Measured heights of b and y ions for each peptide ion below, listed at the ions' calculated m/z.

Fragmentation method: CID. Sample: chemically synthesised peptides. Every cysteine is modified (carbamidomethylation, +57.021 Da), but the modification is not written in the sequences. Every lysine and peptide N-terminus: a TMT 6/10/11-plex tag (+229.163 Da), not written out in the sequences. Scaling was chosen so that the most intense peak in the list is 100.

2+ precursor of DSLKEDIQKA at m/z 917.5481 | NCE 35
345.197 8 b1
432.229 2 b2
447.313 11 y2
545.313 2 b3
573.824 7 b6(2+)
575.371 8 y3
630.366 1 b7(2+)
645.395 6 y7(2+)
688.456 49 y4
694.395 2 b8(2+)
701.937 4 y8(2+)
745.453 100 y9(2+)
803.482 17 y5
873.024 44 b9(2+)
902.571 8 b4
932.525 7 y6
1031.614 10 b5
1146.641 51 b6
1259.725 4 b7
1289.783 4 y7
1387.783 7 b8
1402.867 2 y8
1489.899 7 y9

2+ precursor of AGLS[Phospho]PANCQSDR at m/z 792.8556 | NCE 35
301.207 3 b1
358.229 3 b2
377.178 2 y3
471.313 6 b3
505.237 2 y4
638.311 6 b4
642.756 3 y11(2+)
665.267 12 y5
735.364 69 b5
779.310 9 y6
806.401 3 b6
920.444 4 b7
947.400 100 y8
1080.475 2 b8
1114.398 2 y9
1208.533 2 b9
1284.504 2 y11
1410.592 7 b11

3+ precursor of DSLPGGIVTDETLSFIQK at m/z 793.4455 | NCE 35
345.197 1 b1
376.276 31 y1
432.229 3 b2
482.805 1 y6(2+)
504.334 59 y2
533.329 1 y7(2+)
545.313 47 b3
617.418 52 y3
642.366 2 b4
699.387 27 b5
705.888 2 y10(2+)
755.422 100 y11(2+)
756.409 14 b6
764.487 46 y4
851.519 37 y5
868.985 2 y14(2+)
869.493 20 b7
917.512 2 y15(2+)
964.603 5 y6
968.561 18 b8
1017.570 1 y17(2+)
1065.651 2 y7
1069.609 5 b9
1184.636 3 b10
1313.679 4 b11
1414.726 2 b12
1527.810 3 b13

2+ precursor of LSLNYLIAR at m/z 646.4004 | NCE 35
246.156 4 y2
343.254 30 b1
359.240 4 y3
430.286 19 b2
472.324 6 y4
543.370 12 b3
635.388 8 y5
657.413 56 b4
749.430 22 y6
820.477 78 b5
862.515 22 y7
933.561 79 b6
949.547 100 y8
1046.645 42 b7
1117.682 31 b8

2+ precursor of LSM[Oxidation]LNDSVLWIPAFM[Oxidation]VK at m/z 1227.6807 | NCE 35
376.276 9 y1
475.344 4 y2
622.380 4 y3
804.449 4 b5
919.476 35 b6
937.538 100 y6
939.523 9 y14(2+)
1006.508 9 b7
1050.622 39 y7
1105.576 22 b8
1236.701 9 y8
1349.785 17 y9
1404.740 30 b10
1448.854 4 y10
1517.823 70 b11
1535.886 22 y11

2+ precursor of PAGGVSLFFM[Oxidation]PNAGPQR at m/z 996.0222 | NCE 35
327.223 1 b1
398.260 28 b2
400.230 7 y3
455.282 20 b3
457.252 14 y4
512.303 34 b4
517.248 1 y9(2+)
528.289 11 y5
611.371 59 b5
642.332 5 y6
647.324 1 y11(2+)
698.403 47 b6
739.385 100 y7
740.374 23 y13(2+)
811.488 52 b7
886.420 20 y8
958.556 66 b8
1033.488 19 y9
1105.624 73 b9
1180.557 29 y10
1252.660 47 b10
1293.641 12 y11
1349.713 1 b11
1380.673 32 y12
1463.755 5 b12
1479.741 6 y13
1534.793 9 b13
1536.763 11 y14
1591.814 6 b14
1593.784 15 y15
1664.821 4 y16
1816.925 8 b16

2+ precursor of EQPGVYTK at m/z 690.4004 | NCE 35
359.213 36 b1
376.276 23 y1
447.268 1 y6(2+)
477.323 13 y2
487.271 59 b2
584.324 4 b3
640.387 26 y3
641.346 9 b4
739.455 5 y4
740.414 15 b5
796.477 10 y5
893.529 100 y6
903.477 7 b6
1004.525 19 b7
1021.588 12 y7

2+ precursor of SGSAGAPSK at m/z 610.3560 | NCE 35
317.202 9 b1
374.224 6 b2
376.276 28 y1
452.258 1 y8(2+)
461.256 18 b3
463.308 19 y2
532.293 26 b4
560.361 100 y3
589.314 45 b5
631.398 14 y4
660.351 69 b6
688.419 29 y5
757.404 4 b7
759.456 18 y6
844.436 7 b8
846.488 9 y7
903.510 15 y8

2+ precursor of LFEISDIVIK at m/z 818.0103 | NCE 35
343.254 24 b1
376.276 53 y1
489.360 45 y2
490.323 25 b2
588.428 38 y3
619.365 73 b3
701.512 87 y4
732.449 42 b4
903.571 53 y6
934.508 100 b6
1016.655 41 y7
1047.592 37 b7
1145.698 24 y8
1146.661 54 b8
1259.745 29 b9
1292.766 42 y9